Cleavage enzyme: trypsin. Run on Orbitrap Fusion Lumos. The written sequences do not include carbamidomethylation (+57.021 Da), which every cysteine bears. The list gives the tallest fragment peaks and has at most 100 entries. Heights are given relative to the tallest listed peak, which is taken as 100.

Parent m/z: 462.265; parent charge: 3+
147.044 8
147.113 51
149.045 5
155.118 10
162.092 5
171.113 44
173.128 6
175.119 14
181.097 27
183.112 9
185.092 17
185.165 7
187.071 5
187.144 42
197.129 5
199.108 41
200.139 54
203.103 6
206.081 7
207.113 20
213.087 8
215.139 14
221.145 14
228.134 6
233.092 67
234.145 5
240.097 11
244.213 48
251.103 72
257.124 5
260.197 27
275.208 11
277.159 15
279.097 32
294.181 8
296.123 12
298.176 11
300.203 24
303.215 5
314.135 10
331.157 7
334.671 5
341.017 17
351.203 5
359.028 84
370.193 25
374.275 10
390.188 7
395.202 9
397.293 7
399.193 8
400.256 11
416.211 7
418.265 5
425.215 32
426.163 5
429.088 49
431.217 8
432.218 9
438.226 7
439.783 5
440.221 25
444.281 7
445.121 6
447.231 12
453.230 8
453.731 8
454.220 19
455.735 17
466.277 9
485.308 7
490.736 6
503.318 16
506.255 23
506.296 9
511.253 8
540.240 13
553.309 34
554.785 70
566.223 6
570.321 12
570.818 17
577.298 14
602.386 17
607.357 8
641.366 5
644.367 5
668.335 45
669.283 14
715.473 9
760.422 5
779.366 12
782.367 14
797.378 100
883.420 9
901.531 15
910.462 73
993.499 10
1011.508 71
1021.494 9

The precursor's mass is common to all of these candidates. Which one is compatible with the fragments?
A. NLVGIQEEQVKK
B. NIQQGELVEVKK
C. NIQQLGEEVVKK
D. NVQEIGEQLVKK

NIQQGELVEVKK, option B. Matched b and y ion counts: 6 for A, 9 for B, 7 for C and 4 for D.

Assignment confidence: near certain
Interpreted peaks: 1011.508 = b9 | 200.139 = a2 | 147.113 = y1 | 570.818 = y10-NH3^2 | 602.386 = y5 | 503.318 = y4 | 901.531 = y8 | 570.321 = y10-H2O^2 | 275.208 = y2 | 374.275 = y3 | 993.499 = b9-H2O | 506.296 = y9-H2O^2 | 715.473 = y6 | 485.308 = y4-H2O | 228.134 = b2
Further peaks fit a co-eluting peptide: YDPTIEDSYRK [z=3] - 279.097 = b2 | 303.215 = y2 | 466.277 = y3 | 553.309 = y4 | 668.335 = y5 | 797.378 = y6 | 910.462 = y7